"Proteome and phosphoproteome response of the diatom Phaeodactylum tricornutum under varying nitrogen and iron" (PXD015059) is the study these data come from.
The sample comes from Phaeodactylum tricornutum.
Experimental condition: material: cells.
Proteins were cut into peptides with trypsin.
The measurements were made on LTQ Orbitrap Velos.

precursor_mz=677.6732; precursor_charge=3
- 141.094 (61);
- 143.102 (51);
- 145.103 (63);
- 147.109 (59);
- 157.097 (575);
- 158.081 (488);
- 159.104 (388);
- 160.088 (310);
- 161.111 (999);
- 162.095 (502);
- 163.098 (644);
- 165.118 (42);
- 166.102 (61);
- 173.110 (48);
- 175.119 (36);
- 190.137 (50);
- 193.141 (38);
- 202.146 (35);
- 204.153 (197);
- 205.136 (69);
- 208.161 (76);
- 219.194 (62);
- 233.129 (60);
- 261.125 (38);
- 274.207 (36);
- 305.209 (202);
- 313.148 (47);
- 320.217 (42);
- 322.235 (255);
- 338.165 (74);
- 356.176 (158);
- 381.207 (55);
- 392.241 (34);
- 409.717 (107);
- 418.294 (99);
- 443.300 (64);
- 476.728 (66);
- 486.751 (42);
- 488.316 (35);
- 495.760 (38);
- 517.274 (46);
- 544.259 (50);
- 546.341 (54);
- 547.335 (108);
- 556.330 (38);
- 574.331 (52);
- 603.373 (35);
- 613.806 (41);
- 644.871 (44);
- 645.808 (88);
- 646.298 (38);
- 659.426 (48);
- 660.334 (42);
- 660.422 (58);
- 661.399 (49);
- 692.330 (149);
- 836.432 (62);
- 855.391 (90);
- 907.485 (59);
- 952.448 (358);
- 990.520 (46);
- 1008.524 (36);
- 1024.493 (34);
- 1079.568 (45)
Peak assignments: y_1 at 175.119, y_7 at 692.330, y_8 at 855.391, y_9 at 952.448, y_9++ at 476.728, b_1 at 392.241, b_6 at 836.432, b_7 at 907.485, b_8 at 1008.524, b_9 at 1079.568, b_8-H2O at 990.520
Peptide call: [+304.2054]-STGQTGATAPYGASSSQR
Confidence: 0.90
Alternative assignments: n/a
Calculated mass: 2029.9972 Da
Matched intensity: 12%
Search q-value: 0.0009
Neutral mass: 2029.998 Da